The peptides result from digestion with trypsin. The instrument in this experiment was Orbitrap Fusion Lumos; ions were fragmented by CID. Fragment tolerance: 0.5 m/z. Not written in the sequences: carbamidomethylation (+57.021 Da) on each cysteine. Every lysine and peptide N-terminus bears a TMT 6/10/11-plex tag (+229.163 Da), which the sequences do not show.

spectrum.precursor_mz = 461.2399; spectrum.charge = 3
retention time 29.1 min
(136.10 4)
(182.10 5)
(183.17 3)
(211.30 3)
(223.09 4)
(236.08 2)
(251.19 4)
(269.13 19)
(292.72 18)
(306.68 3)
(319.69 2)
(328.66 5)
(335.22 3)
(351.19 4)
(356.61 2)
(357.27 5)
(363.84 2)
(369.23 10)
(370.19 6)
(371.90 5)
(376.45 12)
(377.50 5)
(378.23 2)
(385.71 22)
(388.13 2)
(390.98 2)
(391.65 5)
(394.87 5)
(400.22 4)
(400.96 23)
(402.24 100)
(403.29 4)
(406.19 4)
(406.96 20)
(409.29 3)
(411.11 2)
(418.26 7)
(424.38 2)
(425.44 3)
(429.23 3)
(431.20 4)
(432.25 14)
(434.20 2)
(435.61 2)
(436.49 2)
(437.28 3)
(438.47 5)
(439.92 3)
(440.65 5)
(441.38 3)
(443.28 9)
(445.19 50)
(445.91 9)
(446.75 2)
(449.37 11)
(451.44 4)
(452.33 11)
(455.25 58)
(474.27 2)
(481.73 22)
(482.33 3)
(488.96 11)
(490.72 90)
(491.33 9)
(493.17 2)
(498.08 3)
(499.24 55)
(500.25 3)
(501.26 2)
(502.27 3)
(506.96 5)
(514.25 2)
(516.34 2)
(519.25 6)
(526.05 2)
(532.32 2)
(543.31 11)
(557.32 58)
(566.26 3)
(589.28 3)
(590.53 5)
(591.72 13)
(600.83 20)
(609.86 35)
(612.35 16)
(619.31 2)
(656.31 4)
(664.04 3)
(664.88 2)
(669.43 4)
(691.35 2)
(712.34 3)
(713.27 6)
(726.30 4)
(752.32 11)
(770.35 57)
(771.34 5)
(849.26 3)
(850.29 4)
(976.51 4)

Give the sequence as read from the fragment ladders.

The neutral mass is 1380.698 Da for the 3+ precursor at m/z 461.2399.

From a start of water plus a proton (19.018), the y ions read from the C-terminal end:
y1 182.10: +163.08 = Y
y2 269.13: +87.03 = S
y3 406.19: +137.06 = H
y4 519.25: +113.06 = L/I
y5 656.31: +137.06 = H
y6 713.27: +56.96 = G
y7 770.35: +57.08 = G
The last y ion falls 611.36 short of MH+, which corresponds to an unresolved gap

For the b series, read from the N-terminus and start from a proton (1.007):
b2 402.24: +401.23 = a gap that may be A + T, or D + G, after taking off the terminal +229.16 (this step gives no order)
b3 499.24: +97.00 = P
b4 612.35: +113.11 = L/I
b5 669.43: +57.08 = G
b6 726.30: +56.87 = G
b8 976.51: +250.21 = a gap that may be H + L/I, or S + Y (this step gives no order)
Step from the last b ion to MH+ less water: 387.18 = an unresolved gap

These steps get as far as [gap 401.23]PLGGHLHSY, leaving the gaps open. Leu and Ile weigh the same, so both are written L.

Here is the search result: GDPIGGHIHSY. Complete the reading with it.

401.23: [TMT6plex]-GD, 401.211 by calculation
Total: 1380.699 Da calculated, 1380.698 Da from the precursor.

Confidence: very high
Fragment annotation: [(182.10, "y1"), (269.13, "y2"), (406.19, "y3"), (519.25, "y4"), (656.31, "y5"), (328.66, "y5^2"), (713.27, "y6"), (357.27, "y6^2"), (770.35, "y7"), (385.71, "y7^2"), (490.72, "y9^2"), (402.24, "b2"), (499.24, "b3"), (612.35, "b4"), (669.43, "b5"), (335.22, "b5^2"), (726.30, "b6"), (432.25, "b7^2"), (976.51, "b8"), (488.96, "b8^2"), (557.32, "b9^2"), (600.83, "b10^2"), (400.96, "b10^3"), (752.32, "y7-H2O"), (481.73, "y9-H2O^2"), (591.72, "b10-H2O^2"), (455.25, "p-H2O^3"), (136.10, "imm Y"), (403.29, "b2 isotope"), (500.25, "b3 isotope"), (771.34, "y7 isotope")]